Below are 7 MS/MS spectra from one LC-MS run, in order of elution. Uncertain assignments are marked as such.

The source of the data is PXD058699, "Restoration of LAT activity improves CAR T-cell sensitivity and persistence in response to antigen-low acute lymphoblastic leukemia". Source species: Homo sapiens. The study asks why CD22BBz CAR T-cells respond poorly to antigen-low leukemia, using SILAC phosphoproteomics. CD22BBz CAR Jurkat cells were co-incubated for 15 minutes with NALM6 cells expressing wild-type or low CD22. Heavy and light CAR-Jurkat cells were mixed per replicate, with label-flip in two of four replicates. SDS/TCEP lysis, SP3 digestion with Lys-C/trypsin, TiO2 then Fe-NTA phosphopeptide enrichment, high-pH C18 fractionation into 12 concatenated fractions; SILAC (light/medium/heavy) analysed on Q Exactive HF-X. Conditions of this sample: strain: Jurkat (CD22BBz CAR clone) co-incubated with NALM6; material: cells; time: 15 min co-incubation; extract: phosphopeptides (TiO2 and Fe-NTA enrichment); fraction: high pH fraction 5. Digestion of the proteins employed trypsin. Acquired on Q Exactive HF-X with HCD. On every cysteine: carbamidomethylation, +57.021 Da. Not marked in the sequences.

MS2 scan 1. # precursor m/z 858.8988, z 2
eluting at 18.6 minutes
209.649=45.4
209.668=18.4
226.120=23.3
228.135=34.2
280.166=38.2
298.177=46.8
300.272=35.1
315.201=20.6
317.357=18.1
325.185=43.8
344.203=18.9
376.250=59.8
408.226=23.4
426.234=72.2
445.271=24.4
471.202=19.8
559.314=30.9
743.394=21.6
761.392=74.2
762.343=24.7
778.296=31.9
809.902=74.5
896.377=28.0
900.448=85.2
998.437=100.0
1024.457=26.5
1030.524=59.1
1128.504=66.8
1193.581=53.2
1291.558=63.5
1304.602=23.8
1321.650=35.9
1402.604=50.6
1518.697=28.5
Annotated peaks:
- y3+, 376.250
- y9+, 1128.504
- y10+, 1291.558
- y12+, 1518.697
- b3+, 298.177
- b4+, 426.234
- y4-H3PO4+, 445.271
- y5-H3PO4+, 559.314
- y7-NH3+, 896.377
- y8-NH3+, 1024.457
- y9-H3PO4+, 1030.524
- y10-H3PO4+, 1193.581
- y11-H3PO4+, 1321.650
- y11-NH3+, 1402.604
- b3-H2O+, 280.166
- b4-H2O+, 408.226
- p-H3PO4++, 809.902
- int PQ, 226.120
- int VQ, 228.135
- int PVQ, 325.185
Ranked matches: {"TPVQYSQQQNS[Phospho]PQK[Label:2H(4)]": "very likely, 90%"}
Formula: C69H106[2H]4N21O28P
Error: +0.7 ppm
Bonds covered: 5 of 13
Precursor neutral mass: 1715.783 Da
Order not shown by the fragments: T1-P2, S6-S11, P12-K14

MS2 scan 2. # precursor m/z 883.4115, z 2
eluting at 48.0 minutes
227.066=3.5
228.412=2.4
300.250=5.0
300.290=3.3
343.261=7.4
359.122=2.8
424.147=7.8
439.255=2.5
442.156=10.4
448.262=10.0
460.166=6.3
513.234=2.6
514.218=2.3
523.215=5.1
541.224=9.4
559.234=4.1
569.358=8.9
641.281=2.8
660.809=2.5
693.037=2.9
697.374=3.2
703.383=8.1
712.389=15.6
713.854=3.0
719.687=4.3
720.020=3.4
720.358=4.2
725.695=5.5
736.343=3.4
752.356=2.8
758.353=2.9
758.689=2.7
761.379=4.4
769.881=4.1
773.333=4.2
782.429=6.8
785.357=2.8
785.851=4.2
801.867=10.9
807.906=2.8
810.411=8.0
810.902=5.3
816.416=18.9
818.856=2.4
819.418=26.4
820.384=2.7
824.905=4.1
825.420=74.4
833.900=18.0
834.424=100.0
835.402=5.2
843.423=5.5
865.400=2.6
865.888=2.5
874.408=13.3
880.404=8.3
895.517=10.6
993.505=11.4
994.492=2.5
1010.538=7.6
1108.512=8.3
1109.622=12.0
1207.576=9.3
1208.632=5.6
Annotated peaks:
- y2+, 343.261
- y4+, 569.358
- y5+, 736.343
- y7+, 880.404
- y8+, 993.505
- y9+, 1108.512
- y10+, 1207.576
- y13++, 761.379
- b3+, 359.122
- b4+, 460.166
- b5+, 559.234
- b7+, 773.333
- y7-H3PO4+, 782.429
- y8-H3PO4+, 895.517
- y8-H3PO4++, 448.262
- y9-H3PO4+, 1010.538
- y10-H3PO4+, 1109.622
- y13-H3PO4++, 712.389
- b2-H2O+, 227.066
- b4-H2O+, 442.156
- b5-H2O+, 541.224
- b6-NH3+, 641.281
- p-H3PO4++, 834.424
- p-H2O++, 874.408
Ranked matches: {"EDNTVVDIGSS[Phospho]PER[Label:13C(6)]R[Label:13C(6)]": "very likely, 85%", "EDNTVVDIGS[Phospho]SPER[Label:13C(6)]R[Label:13C(6)]": "long shot, 15%"}
Formula: C55[13C]12H113N22O31P
Error: +0.1 ppm
Bonds covered: 10 of 14
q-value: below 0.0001
Precursor neutral mass: 1764.808 Da
Order not shown by the fragments: E1-D2, G9-S10, P12-E13

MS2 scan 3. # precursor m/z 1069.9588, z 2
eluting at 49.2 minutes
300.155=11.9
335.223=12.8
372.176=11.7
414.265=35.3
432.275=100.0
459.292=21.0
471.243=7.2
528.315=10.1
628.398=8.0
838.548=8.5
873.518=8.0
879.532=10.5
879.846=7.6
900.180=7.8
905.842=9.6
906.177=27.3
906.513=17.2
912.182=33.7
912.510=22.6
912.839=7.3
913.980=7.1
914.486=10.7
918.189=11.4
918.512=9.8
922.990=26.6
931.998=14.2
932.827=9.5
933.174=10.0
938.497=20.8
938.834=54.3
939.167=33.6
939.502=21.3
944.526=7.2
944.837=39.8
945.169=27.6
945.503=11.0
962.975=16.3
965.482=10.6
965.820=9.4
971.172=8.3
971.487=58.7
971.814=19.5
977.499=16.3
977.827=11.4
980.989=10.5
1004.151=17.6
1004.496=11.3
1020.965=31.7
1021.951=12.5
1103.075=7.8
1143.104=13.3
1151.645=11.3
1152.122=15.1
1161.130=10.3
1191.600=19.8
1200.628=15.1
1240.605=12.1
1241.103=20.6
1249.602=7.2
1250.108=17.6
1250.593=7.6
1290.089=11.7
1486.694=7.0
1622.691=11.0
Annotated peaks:
- y4+, 459.292
- b3+, 372.176
- b4+, 471.243
- y5-H3PO4+, 528.315
- p-H3PO4++, 1020.965
Ranked matches: {"IEEVLSPEGS[Phospho]PS[Phospho]KS[Phospho]PSKK": "long shot, 30%", "IEEVLS[Phospho]PEGS[Phospho]PSKS[Phospho]PSKK": "long shot, 5%", "other": "likely, 65%"}
Precursor neutral mass: 2137.903 Da

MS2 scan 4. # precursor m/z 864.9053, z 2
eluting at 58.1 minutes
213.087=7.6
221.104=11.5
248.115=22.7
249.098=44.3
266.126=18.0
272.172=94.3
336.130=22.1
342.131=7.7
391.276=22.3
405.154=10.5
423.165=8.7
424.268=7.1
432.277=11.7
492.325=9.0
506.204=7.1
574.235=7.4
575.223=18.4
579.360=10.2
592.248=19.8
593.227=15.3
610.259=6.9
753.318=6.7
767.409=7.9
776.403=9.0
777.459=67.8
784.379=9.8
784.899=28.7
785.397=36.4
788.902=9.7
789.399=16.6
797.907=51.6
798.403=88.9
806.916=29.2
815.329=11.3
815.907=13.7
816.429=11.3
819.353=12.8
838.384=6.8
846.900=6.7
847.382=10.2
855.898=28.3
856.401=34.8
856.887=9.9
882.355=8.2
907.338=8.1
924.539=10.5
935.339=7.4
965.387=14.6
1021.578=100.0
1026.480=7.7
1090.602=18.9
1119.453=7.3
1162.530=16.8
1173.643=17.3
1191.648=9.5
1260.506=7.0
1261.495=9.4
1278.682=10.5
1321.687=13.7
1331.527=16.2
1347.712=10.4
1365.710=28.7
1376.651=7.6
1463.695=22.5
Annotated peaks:
- y3+, 391.276
- y4+, 492.325
- y5+, 579.360
- y7+, 777.459
- y8+, 924.539
- y9+, 1021.578
- y12+, 1376.651
- y13+, 1463.695
- b2+, 266.126
- y10-H3PO4+, 1090.602
- y11-H3PO4+, 1191.648
- y12-H3PO4+, 1278.682
- y13-H3PO4+, 1365.710
- b2-H2O+, 248.115
- b2-NH3+, 249.098
- b3-NH3+, 336.130
- b4-NH3+, 423.165
- b6-H3PO4+, 610.259
- b8-NH3+, 935.339
- p-H2O++, 855.898
- p-NH3++, 856.401
Ranked matches: {"QHSSTS[Phospho]PFPTSTPLR[Label:13C(6)]": "very likely, 95%"}
Formula: C65[13C]6H112N21O27P
Error: -0.9 ppm
Bonds covered: 8 of 14
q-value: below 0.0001
Precursor neutral mass: 1727.796 Da
Order not shown by the fragments: Q1-H2, S4-S6, P9-T10, P13-R15

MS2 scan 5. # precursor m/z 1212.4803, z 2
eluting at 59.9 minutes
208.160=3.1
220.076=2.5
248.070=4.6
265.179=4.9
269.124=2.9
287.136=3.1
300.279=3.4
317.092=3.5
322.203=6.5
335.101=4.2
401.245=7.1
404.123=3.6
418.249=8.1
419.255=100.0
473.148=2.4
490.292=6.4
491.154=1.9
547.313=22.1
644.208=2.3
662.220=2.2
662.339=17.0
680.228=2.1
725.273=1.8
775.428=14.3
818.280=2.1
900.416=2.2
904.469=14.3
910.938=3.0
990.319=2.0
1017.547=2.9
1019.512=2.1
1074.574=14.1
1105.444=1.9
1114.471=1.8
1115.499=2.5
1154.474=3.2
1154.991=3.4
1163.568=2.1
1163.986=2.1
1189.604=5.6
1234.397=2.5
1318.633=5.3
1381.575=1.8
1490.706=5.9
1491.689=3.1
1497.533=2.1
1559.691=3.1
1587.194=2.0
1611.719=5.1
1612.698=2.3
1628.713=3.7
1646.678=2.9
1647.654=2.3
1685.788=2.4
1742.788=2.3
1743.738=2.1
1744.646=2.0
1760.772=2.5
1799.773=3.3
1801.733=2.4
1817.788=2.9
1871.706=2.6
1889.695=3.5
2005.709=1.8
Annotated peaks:
- y2+, 208.160
- y3+, 265.179
- y4+, 322.203
- y5+, 419.255
- y6+, 490.292
- y7+, 547.313
- y8+, 662.339
- y9+, 775.428
- y10+, 904.469
- y11+, 1017.547
- y12+, 1074.574
- y13+, 1189.604
- y14+, 1318.633
- y16+, 1490.706
- y19+, 1801.733
- b2+, 248.070
- b3+, 335.101
- b8+, 680.228
- b21+, 2005.709
- y17-H3PO4+, 1559.691
- y20-H3PO4+, 1760.772
- y21-H3PO4+, 1817.788
- b3-H2O+, 317.092
- b4-H2O+, 404.123
- b5-H2O+, 491.154
- b8-H2O+, 662.220
- a2+, 220.076
- int PGGG, 269.124
Ranked matches: {"CSSSSGGGSS[Phospho]GDEDGLELDGAPGGGK[Label:2H(4)]": "likely, 65%", "CSSSSGGGS[Phospho]SGDEDGLELDGAPGGGK[Label:2H(4)]": "long shot, 30%"}
Precursor neutral mass: 2422.946 Da

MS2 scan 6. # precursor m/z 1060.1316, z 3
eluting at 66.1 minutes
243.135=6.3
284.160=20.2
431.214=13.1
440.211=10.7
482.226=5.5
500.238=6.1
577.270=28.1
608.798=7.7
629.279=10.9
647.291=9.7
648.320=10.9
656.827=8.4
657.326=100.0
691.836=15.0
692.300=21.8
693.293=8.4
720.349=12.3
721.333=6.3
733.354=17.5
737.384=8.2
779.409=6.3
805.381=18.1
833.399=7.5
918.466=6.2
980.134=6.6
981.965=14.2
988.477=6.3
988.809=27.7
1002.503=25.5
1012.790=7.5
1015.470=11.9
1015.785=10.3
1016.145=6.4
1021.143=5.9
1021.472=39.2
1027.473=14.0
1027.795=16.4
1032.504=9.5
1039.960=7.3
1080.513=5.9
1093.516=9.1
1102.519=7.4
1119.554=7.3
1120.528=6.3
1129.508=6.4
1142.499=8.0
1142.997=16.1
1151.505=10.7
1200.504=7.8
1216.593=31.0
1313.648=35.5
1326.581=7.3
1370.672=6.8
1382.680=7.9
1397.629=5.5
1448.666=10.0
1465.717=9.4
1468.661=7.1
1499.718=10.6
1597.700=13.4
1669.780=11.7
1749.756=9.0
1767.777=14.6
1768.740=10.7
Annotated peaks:
- y3+, 440.211
- y4+, 577.270
- y5+, 692.300
- y6+, 805.381
- y7+, 918.466
- y8+, 1032.504
- y9+, 1119.554
- y10+, 1216.593
- y10++, 608.798
- y11+, 1313.648
- y11++, 657.326
- y18++, 1039.960
- y21++, 1200.504
- b4+, 431.214
- b6+, 647.291
- b7+, 779.409
- b12+, 1326.581
- b13+, 1397.629
- b14+, 1468.661
- b15+, 1597.700
- y8-NH3+, 1015.470
- y9-NH3+, 1102.519
- y11-H2O++, 648.320
- y12-H3PO4+, 1382.680
- y12-H3PO4++, 691.836
- y21-H3PO4++, 1151.505
- b3-H2O+, 284.160
- b5-H2O+, 500.238
- b6-H2O+, 629.279
- b10-H3PO4+, 1002.503
- b14-H3PO4+, 1370.672
- b15-H3PO4+, 1499.718
- b17-H3PO4+, 1767.777
- p-H3PO4+++, 1027.473
- int LE, 243.135
Ranked matches: {"STLESEK[Label:2H(4)]PGS[Phospho]PEAAETS[Phospho]PPSNIIDHCEK[Label:2H(4)]": "near certain, 99%"}
Formula: C125H194[2H]8N34O56P2S
Error: +0.9 ppm
Bonds covered: 17 of 27
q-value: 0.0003
Precursor neutral mass: 3177.373 Da
Order not shown by the fragments: S1-E4, S5-E6, P8-S10, P11-E12, T16-S17, C26-K28

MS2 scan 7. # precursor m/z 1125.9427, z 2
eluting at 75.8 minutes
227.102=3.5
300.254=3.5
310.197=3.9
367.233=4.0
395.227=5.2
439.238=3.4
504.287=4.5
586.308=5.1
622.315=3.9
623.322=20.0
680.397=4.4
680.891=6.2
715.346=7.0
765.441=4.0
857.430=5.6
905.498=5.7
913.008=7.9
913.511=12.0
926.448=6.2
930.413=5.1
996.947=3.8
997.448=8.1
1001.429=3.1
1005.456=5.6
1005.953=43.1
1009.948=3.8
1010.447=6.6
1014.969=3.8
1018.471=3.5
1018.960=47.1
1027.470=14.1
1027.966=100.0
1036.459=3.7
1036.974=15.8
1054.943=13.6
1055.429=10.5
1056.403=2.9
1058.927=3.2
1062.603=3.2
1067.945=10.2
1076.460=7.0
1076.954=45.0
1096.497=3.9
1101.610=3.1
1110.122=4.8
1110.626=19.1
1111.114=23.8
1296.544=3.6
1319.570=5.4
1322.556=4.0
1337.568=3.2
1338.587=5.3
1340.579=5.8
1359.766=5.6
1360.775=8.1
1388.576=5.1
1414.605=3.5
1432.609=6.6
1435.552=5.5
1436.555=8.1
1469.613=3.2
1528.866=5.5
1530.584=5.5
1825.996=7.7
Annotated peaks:
- y4+, 439.238
- y5+, 586.308
- y6+, 715.346
- b2+, 310.197
- b5+, 623.322
- b7+, 857.430
- y13-H3PO4+, 1530.584
- b8-H3PO4+, 926.448
- p-H3PO4++, 1076.954
Ranked matches: {"R[Label:13C(6)]FPTDYAS[Phospho]TS[Phospho]EDEFGSNR[Label:13C(6)]": "toss-up, 55%", "R[Label:13C(6)]FPTDYAS[Phospho]T[Phospho]SEDEFGSNR[Label:13C(6)]": "long shot, 25%", "R[Label:13C(6)]FPTDYAST[Phospho]S[Phospho]EDEFGSNR[Label:13C(6)]": "long shot, 10%"}
Precursor neutral mass: 2249.871 Da